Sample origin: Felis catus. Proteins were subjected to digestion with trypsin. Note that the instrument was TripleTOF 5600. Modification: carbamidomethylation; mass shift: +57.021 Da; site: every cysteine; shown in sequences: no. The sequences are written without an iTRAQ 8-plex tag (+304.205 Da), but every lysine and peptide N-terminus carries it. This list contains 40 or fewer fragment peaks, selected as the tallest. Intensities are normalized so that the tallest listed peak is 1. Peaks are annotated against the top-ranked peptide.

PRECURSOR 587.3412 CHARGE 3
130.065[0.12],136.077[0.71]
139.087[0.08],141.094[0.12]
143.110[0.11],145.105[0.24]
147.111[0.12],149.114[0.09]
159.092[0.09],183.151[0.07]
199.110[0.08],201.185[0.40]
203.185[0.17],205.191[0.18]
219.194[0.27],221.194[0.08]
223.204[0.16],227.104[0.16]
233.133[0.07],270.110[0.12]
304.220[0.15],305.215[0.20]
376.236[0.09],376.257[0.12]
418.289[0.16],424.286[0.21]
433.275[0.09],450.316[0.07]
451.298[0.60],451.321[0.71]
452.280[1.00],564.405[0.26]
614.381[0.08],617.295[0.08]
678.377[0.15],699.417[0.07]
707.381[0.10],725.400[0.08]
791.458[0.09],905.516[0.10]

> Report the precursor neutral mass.
That works out to 1759.002 Da: (m/z − 1.00728) × 3.

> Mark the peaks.
| m/z | ion |
|---|---|
| 451.321 | y1 |
| 564.405 | y2 |
| 452.280 | b1 |
| 678.377 | b3 |
| 791.458 | b4 |
| 905.516 | b5 |
| 424.286 | a1 |
| 199.110 | int(PE-CO) |
| 227.104 | int(PE) |
| 617.295 | int(PELNY) |
| 136.077 | imm Y |
| 305.215 | intact tag |

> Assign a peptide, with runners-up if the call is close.
FPELNYQLK, 0.99

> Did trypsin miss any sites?
The peptide contains none.

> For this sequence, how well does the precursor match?
Computed m/z 587.3449, giving -6.4 ppm error.

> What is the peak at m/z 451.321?
The ion observed at m/z 451.321 is y1. It represents the last residue (K), charge 1+.

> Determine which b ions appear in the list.
b1, b3, b4 and b5.